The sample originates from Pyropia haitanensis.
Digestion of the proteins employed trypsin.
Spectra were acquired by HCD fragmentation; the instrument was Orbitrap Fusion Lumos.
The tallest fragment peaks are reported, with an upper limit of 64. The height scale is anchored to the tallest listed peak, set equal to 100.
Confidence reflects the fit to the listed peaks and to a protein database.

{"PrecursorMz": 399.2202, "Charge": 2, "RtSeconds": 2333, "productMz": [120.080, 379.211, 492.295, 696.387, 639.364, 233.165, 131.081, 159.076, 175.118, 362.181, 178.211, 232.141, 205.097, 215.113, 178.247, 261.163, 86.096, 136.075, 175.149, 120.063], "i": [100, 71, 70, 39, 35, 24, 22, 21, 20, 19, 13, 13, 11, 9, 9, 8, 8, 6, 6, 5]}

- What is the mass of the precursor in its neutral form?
  Applying (m/z − 1.00728) × 2 yields 796.426 Da.

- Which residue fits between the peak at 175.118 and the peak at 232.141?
  The residue matching the gap of 57.023 is glycine (G), residue mass 57.021.

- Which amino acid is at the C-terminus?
  R, that is, arginine.

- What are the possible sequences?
  TGFLFGR, probability 99%

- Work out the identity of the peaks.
  86.096 -> imm L/I; 120.080 -> imm F; 131.081 -> a2; 159.076 -> b2; 175.118 -> y1; 205.097 -> internal GF; 215.113 -> y2-NH3; 232.141 -> y2; 233.165 -> internal FL-CO; 261.163 -> internal FL; 362.181 -> y3-NH3; 379.211 -> y3; 492.295 -> y4; 639.364 -> y5; 696.387 -> y6

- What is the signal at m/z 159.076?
  m/z 159.076, ion b2, the first 2 residues (TG), charge 1+.

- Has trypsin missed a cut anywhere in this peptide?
  None.

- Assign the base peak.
  The identity of the m/z 120.080 peak is imm F: the immonium ion of phenylalanine.

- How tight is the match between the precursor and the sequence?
  The calculated m/z comes out at 399.2189, for an error of +3.3 ppm.